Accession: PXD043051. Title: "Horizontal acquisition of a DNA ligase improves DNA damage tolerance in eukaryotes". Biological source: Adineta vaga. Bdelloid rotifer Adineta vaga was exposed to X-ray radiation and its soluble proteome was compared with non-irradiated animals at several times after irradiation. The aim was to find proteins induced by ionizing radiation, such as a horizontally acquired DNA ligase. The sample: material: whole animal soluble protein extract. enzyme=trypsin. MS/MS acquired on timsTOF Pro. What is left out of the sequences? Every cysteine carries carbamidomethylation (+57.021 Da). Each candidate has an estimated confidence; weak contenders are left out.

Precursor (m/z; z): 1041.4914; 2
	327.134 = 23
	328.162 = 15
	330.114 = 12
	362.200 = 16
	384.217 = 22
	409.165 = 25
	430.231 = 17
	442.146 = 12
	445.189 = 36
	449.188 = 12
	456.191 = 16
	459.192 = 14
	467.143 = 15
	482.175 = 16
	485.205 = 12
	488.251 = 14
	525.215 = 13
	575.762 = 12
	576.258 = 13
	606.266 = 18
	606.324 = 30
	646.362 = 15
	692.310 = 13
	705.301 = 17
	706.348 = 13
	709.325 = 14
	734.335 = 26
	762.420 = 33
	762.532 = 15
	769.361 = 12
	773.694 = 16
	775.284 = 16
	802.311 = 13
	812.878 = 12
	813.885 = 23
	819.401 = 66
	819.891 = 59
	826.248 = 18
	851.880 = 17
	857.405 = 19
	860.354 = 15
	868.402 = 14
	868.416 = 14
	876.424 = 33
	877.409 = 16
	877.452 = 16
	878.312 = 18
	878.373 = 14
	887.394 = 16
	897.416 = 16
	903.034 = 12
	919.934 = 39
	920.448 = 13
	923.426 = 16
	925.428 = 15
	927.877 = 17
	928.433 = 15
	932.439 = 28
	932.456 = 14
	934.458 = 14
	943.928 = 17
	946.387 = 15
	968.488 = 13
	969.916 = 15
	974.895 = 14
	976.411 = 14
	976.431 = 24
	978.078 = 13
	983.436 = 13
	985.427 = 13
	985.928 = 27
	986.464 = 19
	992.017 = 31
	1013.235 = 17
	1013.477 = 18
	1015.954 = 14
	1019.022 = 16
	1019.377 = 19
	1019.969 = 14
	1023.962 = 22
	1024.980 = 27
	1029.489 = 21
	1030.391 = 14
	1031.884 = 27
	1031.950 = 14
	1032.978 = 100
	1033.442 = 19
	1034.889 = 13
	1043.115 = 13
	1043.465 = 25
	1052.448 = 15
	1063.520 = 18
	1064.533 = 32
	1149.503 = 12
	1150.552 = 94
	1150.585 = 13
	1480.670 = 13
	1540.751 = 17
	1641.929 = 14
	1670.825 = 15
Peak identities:
m/z 362.200: y4
m/z 606.324: y6 +PF
m/z 762.420: y7 +R
m/z 877.452: y8 +D
m/z 1063.520: y10 +GE
m/z 1150.552: y11 +S
m/z 1540.751: y14 +YNI
m/z 819.401: y15²⁺ +P
m/z 876.424: y16²⁺ +N
m/z 919.934: y17²⁺ +S
m/z 445.189: b4
m/z 705.301: b6 +PY
m/z 932.439: b8 +NI
m/z 525.215: b5-NH3
m/z 802.311: b7-NH3
m/z 851.880: b15-H2O²⁺
m/z 1032.978: precursor-NH3²⁺
m/z 488.251: int. PYNI
Candidates:
- GWSNPYNISGEDRPFSAGK [almost certain, 99%]
Chemical formula: C92H132N26O30
Theoretical neutral mass: 2080.9603 Da
Intensity explained: 30%
Cleavages seen: 11 of 18
Observed mass: 2080.968 Da